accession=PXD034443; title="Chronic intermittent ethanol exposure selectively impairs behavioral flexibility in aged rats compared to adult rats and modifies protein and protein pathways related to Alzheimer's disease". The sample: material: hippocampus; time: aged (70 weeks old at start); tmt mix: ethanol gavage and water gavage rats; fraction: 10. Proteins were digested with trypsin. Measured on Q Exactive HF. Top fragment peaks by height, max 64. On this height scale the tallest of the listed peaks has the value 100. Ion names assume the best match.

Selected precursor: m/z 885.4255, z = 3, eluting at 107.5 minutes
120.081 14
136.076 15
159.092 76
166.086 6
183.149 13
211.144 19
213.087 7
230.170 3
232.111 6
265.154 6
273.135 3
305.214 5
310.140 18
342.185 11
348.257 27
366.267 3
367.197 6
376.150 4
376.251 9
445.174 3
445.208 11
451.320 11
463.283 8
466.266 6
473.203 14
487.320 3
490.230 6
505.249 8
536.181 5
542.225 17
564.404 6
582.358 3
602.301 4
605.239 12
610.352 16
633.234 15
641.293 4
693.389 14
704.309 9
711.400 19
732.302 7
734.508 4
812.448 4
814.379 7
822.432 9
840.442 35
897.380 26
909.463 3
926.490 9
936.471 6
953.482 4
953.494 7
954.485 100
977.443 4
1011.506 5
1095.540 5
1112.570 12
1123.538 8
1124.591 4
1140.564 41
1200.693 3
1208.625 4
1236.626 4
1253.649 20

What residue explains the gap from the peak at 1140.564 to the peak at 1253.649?
The two peaks differ by 113.085; this matches leucine or isoleucine (L/I), residue mass 113.084.

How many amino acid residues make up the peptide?
Its length is 19 residues.

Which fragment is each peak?
imm. F: 120.081
imm. Y: 136.076
imm. W: 159.092
y1: 166.086
internal LP-CO: 183.149
internal LP: 211.144
internal PD: 213.087
y2: 265.154
intact tag: 305.214
internal PPD: 310.140
internal PIM: 342.185
a1: 348.257
internal PDY: 376.150
b1: 376.251
b2: 463.283
internal YPPD: 473.203
internal PIMY: 505.249
internal PDYC[+57.0215]: 536.181
a3: 582.358
internal PIMYP: 602.301
b3: 610.352
internal PPDYC[+57.0215]: 633.234
b4-H2O: 693.389
b4: 711.400
internal PPDYC[+57.0215]V: 732.302
a5: 812.448
b5-H2O: 822.432
b5: 840.442
y7: 897.380
a6: 926.490
b6-H2O: 936.471
b6: 954.485
a7: 1112.570
b7-NH3: 1123.538
b7: 1140.564
b8-NH3: 1236.626
b8: 1253.649

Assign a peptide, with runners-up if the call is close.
{"[+304.2071]-ASFTENWLPIMYPPDYC[+57.0215]VF": "almost certain, 99%"}

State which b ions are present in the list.
b1, b2, b3, b4, b5, b6, b7 and b8.

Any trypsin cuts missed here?
Count: 0.